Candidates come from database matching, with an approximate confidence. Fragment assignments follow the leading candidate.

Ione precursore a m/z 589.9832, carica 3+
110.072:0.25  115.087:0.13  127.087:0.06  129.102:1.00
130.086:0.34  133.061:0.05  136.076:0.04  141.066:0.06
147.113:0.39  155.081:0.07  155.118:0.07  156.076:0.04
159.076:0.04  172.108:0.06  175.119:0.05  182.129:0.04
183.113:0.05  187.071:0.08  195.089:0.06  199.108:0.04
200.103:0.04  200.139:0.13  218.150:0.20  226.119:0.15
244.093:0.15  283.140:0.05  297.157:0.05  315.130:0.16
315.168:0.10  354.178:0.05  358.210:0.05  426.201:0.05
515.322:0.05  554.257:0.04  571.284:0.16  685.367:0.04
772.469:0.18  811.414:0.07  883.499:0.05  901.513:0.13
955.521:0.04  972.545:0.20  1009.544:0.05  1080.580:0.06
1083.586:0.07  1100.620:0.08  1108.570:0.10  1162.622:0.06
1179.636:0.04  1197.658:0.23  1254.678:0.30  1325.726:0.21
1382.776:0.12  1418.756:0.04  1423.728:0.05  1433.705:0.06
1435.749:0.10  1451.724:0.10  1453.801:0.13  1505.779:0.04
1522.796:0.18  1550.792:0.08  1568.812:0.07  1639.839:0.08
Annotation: 127.087 int GP-CO, 129.102 y1-H2O, 130.086 y1-NH3, 147.113 y1, 155.081 int GP, 159.076 int AD-CO, 172.108 int QA-CO, 182.129 b2-H2O, 183.113 b2-NH3, 187.071 int AD, 199.108 int PT, 200.103 int QA, 200.139 b2, 218.150 y2, 226.119 int PQ, 244.093 int DQ, 283.140 int GPQ, 297.157 b3-H2O, 315.130 int ADQ, 315.168 b3, 354.178 int QAGP, 426.201 b4-NH3, 515.322 y5, 554.257 b6-NH3, 571.284 b6, 772.469 y7, 811.414 b16++, 883.499 y8-H2O, 901.513 y8, 955.521 y9-NH3, 972.545 y9, 1083.586 y10-NH3, 1100.620 y10, 1179.636 y11-H2O, 1197.658 y11, 1254.678 y12, 1325.726 y13, 1423.728 a14, 1433.705 b14-H2O, 1435.749 y14-H2O, 1451.724 b14, 1522.796 a15, 1550.792 b15, 1568.812 y15, 1639.839 y16
Match: KADQAGPQAETRPTVAK (99%)
PTMs: none
Cleavages seen: 14 of 16
Observed mass: 1766.928 Da
Residues whose order the peaks leave open: T11-R12, P13-T14

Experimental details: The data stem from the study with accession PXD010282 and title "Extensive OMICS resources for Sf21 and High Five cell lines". The study covers Spodoptera frugiperda and Trichoplusia ni. Recorded for this sample: strain: Sf21; material: cells; extract: tryptic peptides, high pH reversed-phase prefractionated; method: MaxQuant Andromeda peak list, HCD FTMS. Enzyme: trypsin. The peak lists were processed by MaxQuant, which moves fragments of known charge to their 1+ m/z.